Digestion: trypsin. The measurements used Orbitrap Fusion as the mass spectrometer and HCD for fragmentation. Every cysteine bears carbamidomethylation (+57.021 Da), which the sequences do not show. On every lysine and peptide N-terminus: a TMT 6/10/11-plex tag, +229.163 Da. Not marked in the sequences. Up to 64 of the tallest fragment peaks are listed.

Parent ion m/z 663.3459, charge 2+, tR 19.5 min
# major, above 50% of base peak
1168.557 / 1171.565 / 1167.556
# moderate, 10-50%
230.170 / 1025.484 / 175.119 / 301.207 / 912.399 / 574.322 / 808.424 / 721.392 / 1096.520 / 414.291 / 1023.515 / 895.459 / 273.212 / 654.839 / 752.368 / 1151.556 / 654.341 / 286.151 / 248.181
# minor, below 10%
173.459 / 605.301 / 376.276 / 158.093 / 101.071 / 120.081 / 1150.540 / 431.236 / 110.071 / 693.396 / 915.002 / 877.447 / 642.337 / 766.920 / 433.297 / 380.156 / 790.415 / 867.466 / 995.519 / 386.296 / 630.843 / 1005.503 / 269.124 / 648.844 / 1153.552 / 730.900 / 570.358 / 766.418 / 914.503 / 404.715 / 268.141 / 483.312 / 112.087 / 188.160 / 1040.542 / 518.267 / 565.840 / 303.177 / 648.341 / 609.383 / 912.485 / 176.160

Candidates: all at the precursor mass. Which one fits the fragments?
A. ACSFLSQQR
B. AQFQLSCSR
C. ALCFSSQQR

Answer: C
Matching the b and y ions to the spectrum gives 10 for A, 4 for B and 15 for C.

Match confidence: 99%
Annotation: {"tag ion": 230.170, "y8": 1025.484, "y1": 175.119, "b1": 301.207, "y7": 912.399, "b3": 574.322, "b5": 808.424, "b4": 721.392, "b2": 414.291, "b7": 1023.515, "b6": 895.459, "a1": 273.212, "p-H2O++ isotope": 654.839, "y6": 752.368, "p-H2O++": 654.341, "y2-NH3": 286.151, "y5": 605.301, "y1-NH3": 158.093, "immonium Q": 101.071, "immonium F": 120.081, "y3": 431.236, "a4": 693.396, "b6-H2O": 877.447, "b5-H2O": 790.415, "a7": 995.519, "a2": 386.296, "b7-H2O": 1005.503, "immonium R-NH3": 112.087, "y4": 518.267, "y2": 303.177}